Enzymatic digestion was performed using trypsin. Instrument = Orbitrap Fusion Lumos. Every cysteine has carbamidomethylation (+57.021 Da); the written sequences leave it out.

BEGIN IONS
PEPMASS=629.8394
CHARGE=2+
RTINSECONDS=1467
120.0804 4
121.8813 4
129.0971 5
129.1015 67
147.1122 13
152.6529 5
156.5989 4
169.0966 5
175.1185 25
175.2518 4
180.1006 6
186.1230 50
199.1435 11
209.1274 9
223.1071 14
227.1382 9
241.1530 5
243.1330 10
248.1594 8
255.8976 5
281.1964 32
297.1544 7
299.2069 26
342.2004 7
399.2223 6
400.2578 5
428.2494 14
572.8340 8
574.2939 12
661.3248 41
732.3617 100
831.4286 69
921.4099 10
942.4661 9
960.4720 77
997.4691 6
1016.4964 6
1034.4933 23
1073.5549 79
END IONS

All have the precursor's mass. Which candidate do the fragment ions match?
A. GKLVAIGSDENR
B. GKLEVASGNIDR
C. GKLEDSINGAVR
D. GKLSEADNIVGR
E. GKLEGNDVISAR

Answer: B (GKLEVASGNIDR). Series b and y, matched ions: 5 for A, 10 for B, 7 for C, 5 for D and 7 for E.

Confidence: high
Ions assigned:
  169.0966 b2-NH3
  175.1185 y1
  186.1230 b2
  243.1330 internal-LE
  281.1964 b3-H2O
  299.2069 b3
  342.2004 internal-LEV
  428.2494 b4
  574.2939 y5
  661.3248 y6
  732.3617 y7
  831.4286 y8
  942.4661 y9-H2O
  960.4720 y9
  1073.5549 y10